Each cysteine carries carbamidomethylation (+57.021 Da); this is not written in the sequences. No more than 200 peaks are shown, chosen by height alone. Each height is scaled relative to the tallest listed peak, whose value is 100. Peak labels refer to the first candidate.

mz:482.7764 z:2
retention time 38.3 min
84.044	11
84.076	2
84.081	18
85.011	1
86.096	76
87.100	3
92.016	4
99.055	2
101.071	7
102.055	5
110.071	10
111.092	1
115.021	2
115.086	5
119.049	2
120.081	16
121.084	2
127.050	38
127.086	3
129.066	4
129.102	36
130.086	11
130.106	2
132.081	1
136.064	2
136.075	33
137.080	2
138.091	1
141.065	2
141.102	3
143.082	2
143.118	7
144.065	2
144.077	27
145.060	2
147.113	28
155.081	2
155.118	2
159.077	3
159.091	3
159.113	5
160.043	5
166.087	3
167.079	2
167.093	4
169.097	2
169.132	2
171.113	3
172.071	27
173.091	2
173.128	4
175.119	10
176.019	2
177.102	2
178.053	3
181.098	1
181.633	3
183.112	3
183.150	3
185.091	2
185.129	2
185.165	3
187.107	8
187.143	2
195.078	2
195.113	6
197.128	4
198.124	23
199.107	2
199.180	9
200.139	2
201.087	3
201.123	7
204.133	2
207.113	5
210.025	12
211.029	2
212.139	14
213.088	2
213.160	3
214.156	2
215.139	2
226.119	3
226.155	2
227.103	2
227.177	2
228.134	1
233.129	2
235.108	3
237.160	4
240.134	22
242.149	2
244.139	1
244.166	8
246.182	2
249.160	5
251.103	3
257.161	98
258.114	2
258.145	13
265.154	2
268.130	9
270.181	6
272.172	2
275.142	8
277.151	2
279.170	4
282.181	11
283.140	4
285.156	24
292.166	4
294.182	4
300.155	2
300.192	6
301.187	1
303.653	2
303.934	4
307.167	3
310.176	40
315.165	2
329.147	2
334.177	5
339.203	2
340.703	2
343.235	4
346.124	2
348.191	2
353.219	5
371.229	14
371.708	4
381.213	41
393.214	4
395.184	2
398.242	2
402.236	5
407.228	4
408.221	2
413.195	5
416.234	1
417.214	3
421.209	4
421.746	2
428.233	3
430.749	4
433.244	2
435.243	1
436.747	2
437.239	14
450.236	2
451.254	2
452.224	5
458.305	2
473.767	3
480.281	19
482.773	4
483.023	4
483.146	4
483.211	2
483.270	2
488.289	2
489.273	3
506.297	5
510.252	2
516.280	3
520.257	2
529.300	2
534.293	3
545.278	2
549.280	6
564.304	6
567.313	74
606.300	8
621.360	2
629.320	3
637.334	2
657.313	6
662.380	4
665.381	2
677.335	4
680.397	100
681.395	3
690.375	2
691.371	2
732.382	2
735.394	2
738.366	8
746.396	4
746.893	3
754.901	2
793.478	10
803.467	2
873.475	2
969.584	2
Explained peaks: [(147.113, "y1"), (204.133, "y2"), (567.313, "y5"), (680.397, "y6"), (340.703, "y6²⁺"), (171.113, "b2"), (285.156, "b3"), (398.242, "b4"), (129.102, "y1-H2O"), (130.086, "y1-NH3"), (187.107, "y2-NH3"), (662.380, "y6-H2O"), (268.130, "b3-NH3"), (381.213, "b4-NH3"), (143.118, "a2"), (257.161, "a3"), (473.767, "precursor-H2O²⁺"), (482.773, "precursor²⁺"), (173.128, "TV-CO internal"), (183.112, "TV-H2O internal"), (187.143, "LT-CO internal"), (197.128, "LT-H2O internal"), (200.139, "IN-CO internal"), (201.123, "TV internal"), (215.139, "LT internal"), (228.134, "IN internal"), (421.209, "TVYG internal"), (84.081, "immonium K-NH3"), (86.096, "immonium L/I"), (136.075, "immonium Y"), (87.100, "immonium L/I M+1"), (130.106, "y1-H2O M+1"), (137.080, "immonium Y M+1"), (681.395, "y6 M+1")]
Likeliest peptide: GINLTVYGK
Confidence: likely
Runners-up: none
Observed mass: 963.538 Da

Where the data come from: Source organism: Mus musculus. Sample details: material: keratinocytes; genotype: Cre-inducible TurboID-MAP3K1 transgenic. Enzyme: trypsin. Setup: Orbitrap Eclipse, HCD.